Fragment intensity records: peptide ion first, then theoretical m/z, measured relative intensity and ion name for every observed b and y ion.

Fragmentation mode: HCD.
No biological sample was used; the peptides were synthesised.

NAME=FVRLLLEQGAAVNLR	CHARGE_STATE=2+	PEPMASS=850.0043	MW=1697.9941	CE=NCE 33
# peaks
(175.119, 92) <y1>
(247.144, 17) <b2>
(288.203, 15) <y2>
(402.246, 11) <y3>
(403.245, 54) <b3>
(500.303, 8) <b8++>
(501.314, 6) <y4>
(516.329, 10) <b4>
(528.814, 20) <b9++>
(564.332, 21) <b10++>
(572.352, 6) <y5>
(599.851, 15) <b11++>
(629.413, 14) <b5>
(643.389, 7) <y6>
(700.410, 28) <y7>
(726.936, 18) <y13++>
(742.497, 14) <b6>
(828.469, 100) <y8>
(871.540, 54) <b7>
(957.511, 68) <y9>
(999.599, 14) <b8>
(1056.620, 12) <b9>
(1070.595, 71) <y10>
(1127.657, 20) <b10>
(1183.679, 54) <y11>
(1198.694, 35) <b11>
(1296.763, 60) <y12>
(1297.763, 52) <b12>
(1411.806, 34) <b13>
(1524.890, 23) <b14>

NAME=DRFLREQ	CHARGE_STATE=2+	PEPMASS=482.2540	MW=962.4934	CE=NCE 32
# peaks
(147.076, 9) <y1>
(272.135, 5) <b2>
(344.698, 16) <b5++>
(409.219, 16) <b6++>
(419.204, 6) <b3>
(424.741, 100) <y6++>
(432.220, 8) <y3>
(532.288, 9) <b4>
(545.304, 16) <y4>
(692.373, 31) <y5>

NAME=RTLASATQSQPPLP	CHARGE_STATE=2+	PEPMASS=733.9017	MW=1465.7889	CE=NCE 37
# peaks
(116.071, 22) <y1>
(229.155, 6) <y2>
(326.207, 16) <y3>
(351.201, 4) <b7++>
(371.240, 2) <b3>
(415.230, 2) <b8++>
(423.260, 100) <y4>
(442.277, 5) <b4>
(458.746, 6) <b9++>
(529.309, 5) <b5>
(571.302, 8) <b11++>
(600.346, 14) <b6>
(701.394, 11) <b7>
(829.453, 12) <b8>
(916.485, 18) <b9>
(1044.543, 80) <b10>
(1351.733, 3) <b13>

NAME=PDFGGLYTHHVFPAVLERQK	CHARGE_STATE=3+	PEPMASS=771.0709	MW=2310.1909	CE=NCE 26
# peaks
(147.113, 5) <y1>
(213.087, 72) <b2>
(360.155, 18) <b3>
(417.177, 4) <b4>
(431.272, 4) <y3>
(470.782, 52) <y8++>
(544.317, 33) <y9++>
(560.315, 4) <y4>
(563.259, 52) <b10++>
(587.282, 11) <b6>
(593.851, 3) <y10++>
(612.793, 61) <b11++>
(662.380, 13) <y11++>
(673.399, 12) <y5>
(686.328, 93) <b12++>
(730.910, 13) <y12++>
(734.854, 3) <b13++>
(770.373, 11) <b14++>
(772.468, 10) <y6>
(781.434, 21) <y13++>
(819.907, 12) <b15++>
(843.505, 5) <y7>
(851.393, 4) <b8>
(862.965, 37) <y14++>
(876.449, 5) <b16++>
(919.507, 10) <y15++>
(940.557, 100) <y8>
(948.018, 24) <y16++>
(976.529, 64) <y17++>
(988.452, 15) <b9>
(1050.063, 87) <y18++>
(1087.626, 48) <y9>
(1107.576, 47) <y19++>
(1125.511, 9) <b10>
(1186.694, 18) <y10>
(1224.580, 10) <b11>
(1323.753, 4) <y11>
(1371.648, 14) <b12>

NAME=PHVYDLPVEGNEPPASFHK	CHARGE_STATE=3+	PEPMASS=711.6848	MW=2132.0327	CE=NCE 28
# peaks
(147.113, 6) <y1>
(235.119, 26) <b2>
(284.172, 5) <y2>
(334.187, 8) <b3>
(343.685, 2) <y6++>
(363.184, 2) <b6++>
(392.211, 48) <y7++>
(411.711, 20) <b7++>
(431.240, 3) <y3>
(461.245, 1) <b8++>
(497.251, 7) <b4>
(518.272, 5) <y4>
(525.766, 5) <b9++>
(542.265, 4) <y10++>
(554.277, 5) <b10++>
(606.786, 4) <y11++>
(611.299, 5) <b11++>
(612.278, 15) <b5>
(675.820, 16) <b12++>
(686.362, 21) <y6>
(704.846, 11) <y13++>
(724.346, 3) <b13++>
(725.362, 66) <b6>
(761.388, 3) <y14++>
(783.415, 100) <y7>
(822.414, 4) <b7>
(900.434, 3) <y16++>
(912.457, 8) <y8>
(921.483, 23) <b8>
(949.968, 5) <y17++>
(1026.500, 6) <y9>
(1050.526, 13) <b9>
(1083.522, 13) <y10>
(1107.547, 8) <b10>
(1212.564, 9) <y11>
(1221.590, 5) <b11>
(1350.632, 10) <b12>

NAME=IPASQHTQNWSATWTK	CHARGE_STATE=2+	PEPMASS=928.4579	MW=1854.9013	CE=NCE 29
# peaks
(147.113, 6) <y1>
(211.144, 16) <b2>
(248.160, 33) <y2>
(369.213, 5) <b4>
(434.240, 31) <y3>
(497.272, 8) <b5>
(535.287, 29) <y4>
(606.325, 18) <y5>
(625.799, 4) <b11++>
(634.331, 10) <b6>
(680.326, 20) <y11++>
(693.357, 21) <y6>
(711.842, 6) <b13++>
(735.378, 12) <b7>
(787.871, 34) <y13++>
(823.390, 8) <y14++>
(855.405, 7) <b15++>
(871.916, 100) <y15++>
(879.436, 6) <y7>
(977.480, 17) <b9>
(993.479, 7) <y8>
(1121.537, 18) <y9>
(1163.559, 6) <b10>
(1222.585, 33) <y10>
(1321.628, 8) <b12>
(1359.644, 28) <y11>
(1422.676, 6) <b13>

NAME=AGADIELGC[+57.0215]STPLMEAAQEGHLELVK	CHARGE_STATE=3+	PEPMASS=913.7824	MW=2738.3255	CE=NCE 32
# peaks
(129.066, 15) <b2>
(147.113, 17) <y1>
(200.103, 19) <b3>
(246.181, 15) <y2>
(315.130, 100) <b4>
(359.265, 15) <y3>
(428.214, 29) <b5>
(488.308, 14) <y4>
(557.257, 38) <b6>
(562.309, 3) <y10++>
(597.828, 3) <y11++>
(601.392, 13) <y5>
(662.349, 4) <y12++>
(670.341, 17) <b7>
(727.362, 5) <b8>
(727.869, 8) <y13++>
(738.451, 8) <y6>
(784.411, 3) <y14++>
(795.472, 29) <y7>
(832.937, 65) <y15++>
(883.461, 13) <y16++>
(887.393, 3) <b9>
(924.515, 21) <y8>
(926.977, 10) <y17++>
(1006.993, 5) <y18++>
(1035.503, 31) <y19++>
(1052.573, 20) <y9>
(1092.045, 12) <y20++>
(1123.611, 33) <y10>
(1156.567, 9) <y21++>
(1194.648, 33) <y11>
(1213.109, 3) <y22++>
(1285.609, 3) <b13>
(1323.690, 31) <y12>
(1454.731, 21) <y13>
(1567.815, 4) <y14>
(1664.868, 45) <y15>
(1765.915, 3) <y16>
(1852.947, 2) <y17>

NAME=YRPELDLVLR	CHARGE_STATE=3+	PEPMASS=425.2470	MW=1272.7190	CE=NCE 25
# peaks
(175.119, 21) <y1>
(194.139, 5) <y3++>
(250.681, 7) <y4++>
(273.637, 7) <b4++>
(288.203, 76) <y2>
(308.195, 2) <y5++>
(320.172, 21) <b2>
(330.179, 10) <b5++>
(387.271, 100) <y3>
(387.693, 16) <b6++>
(417.224, 2) <b3>
(444.235, 6) <b7++>
(477.785, 2) <y8++>
(500.355, 60) <y4>
(546.267, 65) <b4>
(555.835, 4) <y9++>
(615.382, 56) <y5>
(659.351, 22) <b5>
(728.466, 5) <y6>
(774.378, 84) <b6>
(887.462, 19) <b7>

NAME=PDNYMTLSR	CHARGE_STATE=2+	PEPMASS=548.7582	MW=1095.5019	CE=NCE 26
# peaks
(175.119, 10) <y1>
(213.087, 56) <b2>
(262.151, 14) <y2>
(327.130, 45) <b3>
(375.235, 15) <y3>
(476.283, 57) <y4>
(490.193, 24) <b4>
(607.323, 94) <y5>
(621.234, 6) <b5>
(770.387, 50) <y6>
(835.365, 2) <b7>
(884.429, 100) <y7>
(999.456, 97) <y8>

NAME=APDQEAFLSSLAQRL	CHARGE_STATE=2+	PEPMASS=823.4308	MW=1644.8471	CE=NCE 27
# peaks
(169.097, 11) <b2>
(284.124, 16) <b3>
(288.203, 13) <y2>
(412.183, 24) <b4>
(416.262, 16) <y3>
(487.299, 30) <y4>
(541.225, 50) <b5>
(600.383, 15) <y5>
(612.262, 28) <b6>
(681.872, 3) <y12++>
(687.415, 34) <y6>
(739.386, 1) <y13++>
(757.884, 20) <b14++>
(759.331, 19) <b7>
(774.447, 100) <y7>
(787.912, 44) <y14++>
(872.415, 18) <b8>
(887.531, 68) <y8>
(959.447, 5) <b9>
(1034.599, 68) <y9>
(1046.479, 2) <b10>
(1105.636, 67) <y10>
(1159.563, 3) <b11>
(1230.600, 3) <b12>
(1234.679, 33) <y11>
(1358.659, 2) <b13>
(1362.738, 11) <y12>
(1477.765, 20) <y13>

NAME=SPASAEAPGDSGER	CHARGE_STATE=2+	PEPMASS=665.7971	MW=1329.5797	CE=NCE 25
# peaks
(175.119, 2) <y1>
(185.092, 11) <b2>
(256.129, 20) <b3>
(343.161, 15) <b4>
(359.162, 2) <y7++>
(361.183, 1) <y3>
(414.198, 14) <b5>
(448.215, 12) <y4>
(543.241, 24) <b6>
(573.755, 2) <y12++>
(614.278, 43) <b7>
(620.263, 3) <y6>
(622.281, 15) <y13++>
(711.331, 1) <b8>
(717.316, 100) <y7>
(788.353, 42) <y8>
(883.379, 3) <b10>
(917.396, 40) <y9>
(988.433, 23) <y10>
(1075.465, 25) <y11>
(1146.502, 11) <y12>

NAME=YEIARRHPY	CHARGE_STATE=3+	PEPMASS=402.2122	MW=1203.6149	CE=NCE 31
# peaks
(182.081, 3) <y1>
(279.134, 17) <y2>
(293.113, 4) <b2>
(395.222, 3) <b6++>
(400.220, 6) <y6++>
(416.193, 2) <y3>
(456.762, 57) <y7++>
(463.751, 3) <b7++>
(512.278, 16) <b8++>
(521.283, 100) <y8++>
(789.437, 1) <b6>

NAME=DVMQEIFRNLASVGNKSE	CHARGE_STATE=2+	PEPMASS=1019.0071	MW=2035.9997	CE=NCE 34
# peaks
(148.060, 3) <y1>
(215.103, 6) <b2>
(235.092, 2) <y2>
(346.143, 3) <b3>
(363.187, 12) <y3>
(474.202, 3) <b4>
(477.230, 4) <y4>
(534.252, 16) <y5>
(603.244, 5) <b5>
(633.320, 5) <y6>
(720.352, 8) <y7>
(791.389, 4) <y8>
(945.481, 7) <b17++>
(961.494, 4) <y17++>
(1018.516, 2) <y10>
(1019.498, 100) <b8>
(1133.541, 3) <b9>
(1174.617, 3) <y11>
(1246.625, 4) <b10>
(1317.662, 6) <b11>
(1321.686, 2) <y12>
(1404.694, 4) <b12>
(1503.762, 4) <b13>

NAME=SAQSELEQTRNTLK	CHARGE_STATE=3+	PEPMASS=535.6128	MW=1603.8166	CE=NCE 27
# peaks
(147.113, 3) <y1>
(159.076, 21) <b2>
(287.135, 4) <b3>
(374.167, 2) <b4>
(430.751, 4) <y7++>
(495.272, 12) <y8++>
(551.814, 18) <y9++>
(616.336, 17) <y10++>
(659.852, 100) <y11++>
(723.881, 76) <y12++>
(759.400, 4) <y13++>
(860.495, 1) <y7>
(989.537, 1) <y8>